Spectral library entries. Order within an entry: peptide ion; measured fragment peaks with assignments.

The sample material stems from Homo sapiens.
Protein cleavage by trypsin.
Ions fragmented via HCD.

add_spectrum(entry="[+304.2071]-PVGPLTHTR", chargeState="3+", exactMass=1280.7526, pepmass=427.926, mz=[110.071,112.087,115.087,116.071,136.076,155.081,155.162,157.169,158.092,175.119,183.149,187.640,195.087,195.656,199.071,201.638,206.092,207.116,211.144,230.172,233.181,239.114,257.641,259.141,276.167,305.215,321.156,353.704,362.708,374.274,388.289,390.305,396.199,413.225,418.299,420.220,451.321,470.247,473.342,496.262,497.246,501.337,505.331,514.272,517.369,558.358,562.352,609.345,610.332,627.356,676.381,677.382,692.408,693.407,694.407,697.416,698.420,699.424,724.409,763.419,764.408,781.430,880.497,942.520], h=[0.23,0.06,0.03,0.05,0.15,0.15,0.08,0.05,0.12,0.52,0.17,0.30,0.04,0.07,0.03,0.12,0.04,0.08,0.06,0.05,0.04,0.16,0.05,0.03,0.14,0.92,0.08,0.06,0.08,0.06,0.05,0.09,0.07,0.25,0.25,0.04,0.19,0.05,0.22,0.05,0.07,0.24,0.07,0.74,0.15,1.00,0.15,0.06,0.03,0.46,0.04,0.06,0.10,0.27,0.30,0.16,0.17,0.24,0.24,0.03,0.04,0.30,0.06,0.04], annotation=["H immonium","R-NH3 immonium","","","","internal GP","","","y1-NH3","y1","internal PL-CO","","","","","","","y3(2+)","internal PL","","","internal TH","y4(2+)","y2-NH3","y2","cleaved tag","","y6-H2O(2+)","y6(2+)","a1","","","y3-NH3","y3","","","","","a2","y4-H2O","y4-NH3","b2","","y4","","b3","","y5-H2O","y5-NH3","y5","","","","","","","","","y6","y7-H2O","y7-NH3","y7","y8",""])
How sure: 99%

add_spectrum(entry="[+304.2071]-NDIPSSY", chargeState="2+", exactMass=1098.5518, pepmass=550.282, mz=[110.071,112.087,115.086,116.070,120.080,136.075,139.086,147.075,156.076,157.096,158.092,165.054,167.081,175.071,175.118,182.080,185.091,215.113,223.107,226.117,230.171,232.177,233.180,251.102,254.112,269.112,272.123,305.214,320.123,356.144,376.252,388.287,418.298,419.257,421.264,433.273,434.258,451.278,451.319,453.195,460.284,461.305,462.299,522.307,533.279,534.283,539.314,548.373,554.360,562.350,598.352,619.371,633.389,647.365,744.422,831.452,921.422,937.454,938.443,939.438,939.540,940.430,941.447,942.453], h=[0.15,0.02,0.02,0.02,0.03,0.13,0.02,0.02,0.02,0.10,0.03,0.06,0.10,0.04,0.09,0.17,0.11,0.01,0.04,0.01,0.07,0.02,0.03,0.07,0.09,0.11,0.03,0.09,0.01,0.02,0.02,0.02,0.02,0.08,0.03,0.02,0.01,0.02,0.12,0.04,0.01,0.01,0.02,0.05,0.02,1.00,0.02,0.01,0.02,0.01,0.01,0.09,0.04,0.25,0.01,0.01,0.02,0.03,0.06,0.07,0.02,0.03,0.01,0.03], annotation=["","","","","","Y immonium","","internal SS-CO","","internal PS-CO","","","internal PS-H2O","internal SS","","y1","internal PS","","","","","","","y2-H2O","internal PSS-H2O","y2","internal PSS","cleaved tag","","y3","","","","b1","","","","","","y4","","","","","","b2","","","","","","a3","","b3","b4","b5","","","","","","","",""])
How sure: 99%